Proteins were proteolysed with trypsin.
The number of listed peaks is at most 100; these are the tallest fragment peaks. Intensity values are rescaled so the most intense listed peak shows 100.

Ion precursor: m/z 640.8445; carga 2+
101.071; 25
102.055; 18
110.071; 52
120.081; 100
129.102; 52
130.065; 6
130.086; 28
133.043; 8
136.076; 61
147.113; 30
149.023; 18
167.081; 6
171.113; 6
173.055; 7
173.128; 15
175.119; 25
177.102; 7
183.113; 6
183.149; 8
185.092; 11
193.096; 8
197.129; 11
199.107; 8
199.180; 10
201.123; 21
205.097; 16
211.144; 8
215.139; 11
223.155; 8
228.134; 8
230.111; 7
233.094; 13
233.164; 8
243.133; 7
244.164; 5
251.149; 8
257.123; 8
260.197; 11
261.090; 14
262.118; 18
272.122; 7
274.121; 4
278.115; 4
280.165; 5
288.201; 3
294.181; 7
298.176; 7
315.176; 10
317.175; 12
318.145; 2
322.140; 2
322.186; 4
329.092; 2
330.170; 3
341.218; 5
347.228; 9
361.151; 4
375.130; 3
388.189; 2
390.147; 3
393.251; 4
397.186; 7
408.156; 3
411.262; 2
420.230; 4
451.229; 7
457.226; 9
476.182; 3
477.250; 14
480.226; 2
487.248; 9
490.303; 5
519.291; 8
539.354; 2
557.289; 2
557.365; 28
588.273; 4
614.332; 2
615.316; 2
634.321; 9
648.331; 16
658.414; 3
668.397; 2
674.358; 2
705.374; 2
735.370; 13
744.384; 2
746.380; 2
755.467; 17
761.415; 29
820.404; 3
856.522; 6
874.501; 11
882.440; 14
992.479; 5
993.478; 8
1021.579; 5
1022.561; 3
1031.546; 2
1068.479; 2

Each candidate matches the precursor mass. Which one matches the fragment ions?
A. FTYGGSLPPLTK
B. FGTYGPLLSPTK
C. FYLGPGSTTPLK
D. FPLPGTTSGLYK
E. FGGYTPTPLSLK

Answer E: FGGYTPTPLSLK.

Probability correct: 99%
Identified fragments: imm F (120.08); y1-H2O (129.10); y1-NH3 (130.09); imm Y (136.08); y1 (147.11); a2 (177.10); b2 (205.10); y2 (260.20); b3 (262.12); internal GGY (278.12); internal PLS-H2O (280.17); internal PLS (298.18); internal GYT (322.14); y3 (347.23); internal PLSL (411.26); y5-H2O (539.35); y5 (557.37); y6 (658.41); y7 (755.47)